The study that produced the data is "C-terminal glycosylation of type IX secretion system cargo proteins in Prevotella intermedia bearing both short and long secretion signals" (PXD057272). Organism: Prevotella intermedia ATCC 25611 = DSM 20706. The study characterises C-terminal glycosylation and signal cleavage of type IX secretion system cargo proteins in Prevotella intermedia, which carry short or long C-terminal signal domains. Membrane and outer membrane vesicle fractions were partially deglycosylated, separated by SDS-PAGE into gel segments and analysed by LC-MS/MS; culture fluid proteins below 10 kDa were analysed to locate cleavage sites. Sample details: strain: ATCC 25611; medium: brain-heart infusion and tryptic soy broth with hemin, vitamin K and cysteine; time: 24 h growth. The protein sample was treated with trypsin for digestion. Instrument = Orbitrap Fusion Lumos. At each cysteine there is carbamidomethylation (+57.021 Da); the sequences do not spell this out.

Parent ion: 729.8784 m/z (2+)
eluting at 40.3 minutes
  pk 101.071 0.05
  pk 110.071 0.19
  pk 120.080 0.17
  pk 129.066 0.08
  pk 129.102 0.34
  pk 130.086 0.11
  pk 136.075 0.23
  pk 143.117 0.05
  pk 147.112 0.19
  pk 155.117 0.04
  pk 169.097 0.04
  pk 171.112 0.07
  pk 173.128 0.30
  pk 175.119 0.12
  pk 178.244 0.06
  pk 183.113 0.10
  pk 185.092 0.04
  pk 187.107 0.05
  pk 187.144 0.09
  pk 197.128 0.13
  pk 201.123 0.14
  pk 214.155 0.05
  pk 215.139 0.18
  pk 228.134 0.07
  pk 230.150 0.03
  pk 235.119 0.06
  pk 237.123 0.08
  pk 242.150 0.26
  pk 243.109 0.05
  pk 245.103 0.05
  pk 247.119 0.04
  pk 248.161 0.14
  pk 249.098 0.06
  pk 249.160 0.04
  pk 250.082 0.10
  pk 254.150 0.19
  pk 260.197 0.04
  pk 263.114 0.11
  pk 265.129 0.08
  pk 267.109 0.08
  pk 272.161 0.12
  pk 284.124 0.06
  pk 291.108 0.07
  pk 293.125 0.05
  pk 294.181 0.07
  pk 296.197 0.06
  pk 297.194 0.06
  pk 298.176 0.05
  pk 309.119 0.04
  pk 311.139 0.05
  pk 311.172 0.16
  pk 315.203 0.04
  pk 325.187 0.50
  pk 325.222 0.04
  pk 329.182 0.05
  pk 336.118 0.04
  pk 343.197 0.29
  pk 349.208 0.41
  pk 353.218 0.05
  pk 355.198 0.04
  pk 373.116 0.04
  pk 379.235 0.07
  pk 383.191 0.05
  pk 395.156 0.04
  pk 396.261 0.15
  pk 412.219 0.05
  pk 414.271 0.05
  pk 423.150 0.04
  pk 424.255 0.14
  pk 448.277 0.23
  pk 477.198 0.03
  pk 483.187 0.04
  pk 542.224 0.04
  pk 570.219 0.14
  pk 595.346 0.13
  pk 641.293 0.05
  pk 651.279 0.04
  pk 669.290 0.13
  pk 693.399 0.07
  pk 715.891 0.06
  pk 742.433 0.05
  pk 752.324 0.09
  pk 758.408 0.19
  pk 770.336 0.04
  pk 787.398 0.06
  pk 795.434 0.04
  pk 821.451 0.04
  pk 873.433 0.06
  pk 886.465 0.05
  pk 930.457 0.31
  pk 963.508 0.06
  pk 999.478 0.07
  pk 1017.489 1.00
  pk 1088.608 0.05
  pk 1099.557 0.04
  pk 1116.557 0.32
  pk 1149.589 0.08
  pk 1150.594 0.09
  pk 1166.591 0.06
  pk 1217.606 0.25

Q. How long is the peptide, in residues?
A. A total of 14 residues.

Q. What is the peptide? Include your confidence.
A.
#1 AGLTVSGDYFVTTK (0.99)

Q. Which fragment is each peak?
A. y_1 = 147.112, y_2 = 248.161, y_3 = 349.208, y_4 = 448.277, y_5 = 595.346, y_6 = 758.408, y_7 = 873.433, y_8 = 930.457, y_9 = 1017.489, y_10 = 1116.557, y_11 = 1217.606, b_2 = 129.066, b_3 = 242.150, b_4 = 343.197, y_1-H2O = 129.102, y_1-NH3 = 130.086, y_2-H2O = 230.150, y_9-H2O = 999.478, b_4-H2O = 325.187, b_5-H2O = 424.255, a_2 = 101.071, a_3 = 214.155, a_4 = 315.203, int GL-CO = 143.117, int VS-H2O = 169.097, int GL = 171.112, int TV-CO = 173.128, int TV-H2O = 183.113, int VS = 187.107, int LT-CO = 187.144, int LT-H2O = 197.128, int TV = 201.123, int LT = 215.139, int GLT-H2O = 254.150, int GLT = 272.161, int YF = 311.139, int GDY = 336.118, int SGDY = 423.150, int GDYF = 483.187, F immonium = 120.080, Y immonium = 136.075

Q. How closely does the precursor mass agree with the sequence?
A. By calculation the m/z is 729.8774, which means an error of +1.4 ppm.

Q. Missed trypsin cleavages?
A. There are none.